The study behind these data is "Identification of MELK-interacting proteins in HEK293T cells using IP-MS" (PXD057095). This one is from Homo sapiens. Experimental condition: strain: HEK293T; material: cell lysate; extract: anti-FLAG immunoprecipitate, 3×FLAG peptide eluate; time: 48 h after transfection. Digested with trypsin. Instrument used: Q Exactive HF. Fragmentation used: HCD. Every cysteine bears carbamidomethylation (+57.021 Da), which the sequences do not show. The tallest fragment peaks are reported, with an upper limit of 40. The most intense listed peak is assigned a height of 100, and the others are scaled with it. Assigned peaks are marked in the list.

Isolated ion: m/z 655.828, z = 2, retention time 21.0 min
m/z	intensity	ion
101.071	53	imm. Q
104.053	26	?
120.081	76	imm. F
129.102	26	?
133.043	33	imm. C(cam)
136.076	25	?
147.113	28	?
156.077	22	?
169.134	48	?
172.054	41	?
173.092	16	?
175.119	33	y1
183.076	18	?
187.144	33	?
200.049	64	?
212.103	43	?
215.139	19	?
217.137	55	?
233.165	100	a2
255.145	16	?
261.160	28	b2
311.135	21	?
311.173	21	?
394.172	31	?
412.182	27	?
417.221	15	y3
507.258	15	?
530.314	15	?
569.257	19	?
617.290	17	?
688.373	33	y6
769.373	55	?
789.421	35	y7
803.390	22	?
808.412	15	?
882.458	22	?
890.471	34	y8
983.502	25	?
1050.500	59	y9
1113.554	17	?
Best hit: FICTTSAIQNR
Assignment confidence: 99%
Mods: only the fixed ones
Formula: C55H91N17O18S
Calculated monoisotopic mass: 1309.6449 Da
Explained intensity: 38%
Protein match: ATP-citrate synthase (ACLY, P53396)
Protein's organism: Homo sapiens
Stretches of unproven order: F1-I2, S6-I8, Q9-N10